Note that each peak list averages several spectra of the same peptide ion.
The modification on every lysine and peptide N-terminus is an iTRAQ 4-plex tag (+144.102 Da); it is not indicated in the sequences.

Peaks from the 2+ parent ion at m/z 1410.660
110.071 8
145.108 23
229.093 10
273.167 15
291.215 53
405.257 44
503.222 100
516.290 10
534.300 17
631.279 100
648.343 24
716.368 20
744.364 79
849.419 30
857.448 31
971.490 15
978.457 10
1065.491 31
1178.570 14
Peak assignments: y1 +K (291.215); y2 +N (405.257); y3 +E (534.300); y4 +N (648.343); y6 +SN (849.419); y7 +E (978.457); y8 +S (1065.491); y9 +L (1178.570); b1 +Q (273.167); b3 +DD (503.222); b4 +Q (631.279); b5 +L (744.364); b6 +L (857.448); b7 +N (971.490); y3-H2O (516.290); a5 (716.368); int. NN (229.093); tag ion (145.108)
Candidate sequences:
1. QDDQLLNNNNDDVLSESNNENK - 0.99
Mods: only the fixed ones
Protein: Surface protein P113 (P113, Q8ILP3)
Location: 710-731
Taxon: Plasmodium falciparum

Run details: The sample under study is from Plasmodium falciparum. The method of fragmentation was HCD.